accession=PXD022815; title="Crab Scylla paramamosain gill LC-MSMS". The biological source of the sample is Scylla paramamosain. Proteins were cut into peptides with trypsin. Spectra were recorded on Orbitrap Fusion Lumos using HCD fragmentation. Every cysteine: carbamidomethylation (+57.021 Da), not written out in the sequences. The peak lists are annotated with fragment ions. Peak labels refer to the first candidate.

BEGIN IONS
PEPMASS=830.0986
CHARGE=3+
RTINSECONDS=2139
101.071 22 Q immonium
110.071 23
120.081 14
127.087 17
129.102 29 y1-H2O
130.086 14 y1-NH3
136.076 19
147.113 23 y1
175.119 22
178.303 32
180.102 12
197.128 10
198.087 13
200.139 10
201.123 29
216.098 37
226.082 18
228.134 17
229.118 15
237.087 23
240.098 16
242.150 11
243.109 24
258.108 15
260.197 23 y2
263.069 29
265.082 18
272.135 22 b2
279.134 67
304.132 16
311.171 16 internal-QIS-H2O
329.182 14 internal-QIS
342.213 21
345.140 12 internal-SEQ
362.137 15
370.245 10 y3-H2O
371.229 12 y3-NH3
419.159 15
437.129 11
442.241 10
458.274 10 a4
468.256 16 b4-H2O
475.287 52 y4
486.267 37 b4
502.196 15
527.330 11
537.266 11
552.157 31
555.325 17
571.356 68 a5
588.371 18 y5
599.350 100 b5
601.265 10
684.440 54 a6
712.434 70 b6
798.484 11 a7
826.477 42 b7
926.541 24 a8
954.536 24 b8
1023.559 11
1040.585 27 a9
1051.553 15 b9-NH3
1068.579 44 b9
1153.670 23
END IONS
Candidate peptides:
- RDITIINQNIM[+15.9949]NNSEQISQIK, 0.99
Calculated mass: 2487.2751 Da
Precursor error: -0.5 ppm
Explained intensity: 53%
Cleavages seen: 11 of 20
From protein: Uncharacterized protein (D2DT20)
Protein positions: 112-132
Observed mass: 2487.274 Da